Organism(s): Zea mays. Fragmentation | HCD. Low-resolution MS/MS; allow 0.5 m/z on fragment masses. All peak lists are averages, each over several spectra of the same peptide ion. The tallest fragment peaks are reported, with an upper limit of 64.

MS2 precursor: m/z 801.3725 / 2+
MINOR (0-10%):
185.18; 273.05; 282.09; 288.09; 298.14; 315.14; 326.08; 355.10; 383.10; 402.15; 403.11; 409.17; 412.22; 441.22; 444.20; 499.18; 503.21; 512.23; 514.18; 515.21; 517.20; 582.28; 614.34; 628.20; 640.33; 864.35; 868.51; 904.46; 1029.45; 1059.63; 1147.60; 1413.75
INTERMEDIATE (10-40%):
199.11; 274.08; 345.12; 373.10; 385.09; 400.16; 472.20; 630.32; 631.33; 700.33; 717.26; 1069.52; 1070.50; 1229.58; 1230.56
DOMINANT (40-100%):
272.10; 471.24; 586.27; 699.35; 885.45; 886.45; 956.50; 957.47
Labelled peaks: 272.10 -> y2, 400.16 -> y3, 471.24 -> y4, 586.27 -> y5, 699.35 -> y6, 885.45 -> y7, 956.50 -> y8, 1069.52 -> y9, 1229.58 -> y10, 373.10 -> b4, 717.26 -> b7, 383.10 -> y3-17, 868.51 -> y7-17, 355.10 -> b4-18, 515.21 -> b5-18, 628.20 -> b6-18, 345.12 -> a4, 472.20 -> y4 13C, 700.33 -> y6 13C, 886.45 -> y7 13C, 957.47 -> y8 13C, 1070.50 -> y9 13C, 1230.56 -> y10 13C
Putative IDs:
1) GGEEC[Carbamidomethyl]LAWLDAQPR (99%)
PTMs: carbamidomethylation on C5; Share of listed intensity explained: 75%; Bond coverage: 9 of 13; Order not shown by the fragments: G1-E4, P13-R14